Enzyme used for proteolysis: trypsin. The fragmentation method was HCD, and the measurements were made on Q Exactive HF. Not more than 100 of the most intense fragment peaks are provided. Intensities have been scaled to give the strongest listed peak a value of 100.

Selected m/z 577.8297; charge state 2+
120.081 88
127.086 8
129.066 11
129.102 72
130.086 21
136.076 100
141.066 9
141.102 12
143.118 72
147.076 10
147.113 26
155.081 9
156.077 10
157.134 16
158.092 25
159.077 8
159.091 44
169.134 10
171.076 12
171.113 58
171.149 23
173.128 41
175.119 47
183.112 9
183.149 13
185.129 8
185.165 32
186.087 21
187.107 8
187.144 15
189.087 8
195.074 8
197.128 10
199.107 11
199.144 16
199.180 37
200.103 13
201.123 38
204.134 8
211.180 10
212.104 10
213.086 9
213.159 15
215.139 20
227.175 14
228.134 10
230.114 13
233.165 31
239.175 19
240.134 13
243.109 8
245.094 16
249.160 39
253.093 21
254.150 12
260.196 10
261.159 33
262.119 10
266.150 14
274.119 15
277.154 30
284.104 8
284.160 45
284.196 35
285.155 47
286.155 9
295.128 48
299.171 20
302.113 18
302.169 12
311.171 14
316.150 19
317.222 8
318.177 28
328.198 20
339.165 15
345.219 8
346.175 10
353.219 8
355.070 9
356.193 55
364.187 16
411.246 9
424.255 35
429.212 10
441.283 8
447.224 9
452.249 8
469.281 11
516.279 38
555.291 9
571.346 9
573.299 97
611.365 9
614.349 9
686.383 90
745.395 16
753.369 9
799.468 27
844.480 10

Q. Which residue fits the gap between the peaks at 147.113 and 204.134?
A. The match is glycine (G): gap 57.021, residue mass 57.021.

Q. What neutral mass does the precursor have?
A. The value is 1153.645 Da, the product of (m/z − 1.00728) and 2.

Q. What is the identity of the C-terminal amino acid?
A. It is lysine (K).

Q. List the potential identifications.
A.
1. GLNAILGPTGGGK, 99%

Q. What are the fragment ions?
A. 129.102 = y(1)-H2O, 130.086 = y(1)-NH3, 143.118 = a(2), 147.113 = y(1), 171.113 = b(2), 187.107 = y(2)-NH3, 204.134 = y(2), 261.159 = y(3), 284.196 = ILG internal, 285.155 = b(3), 299.171 = LNA internal, 318.177 = y(4), 328.198 = a(4), 339.165 = b(4)-NH3, 356.193 = b(4), 441.283 = a(5), 452.249 = b(5)-NH3, 469.281 = b(5), 516.279 = y(6), 555.291 = y(7)-H2O, 573.299 = y(7), 686.383 = y(8), 799.468 = y(9)

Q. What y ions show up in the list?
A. y1, y2, y3, y4, y6, y7, y8 and y9.

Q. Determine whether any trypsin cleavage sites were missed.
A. It has none.

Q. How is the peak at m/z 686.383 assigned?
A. Peak m/z 686.383 -> y(8): the last 8 residues (LGPTGGGK), charge 1+.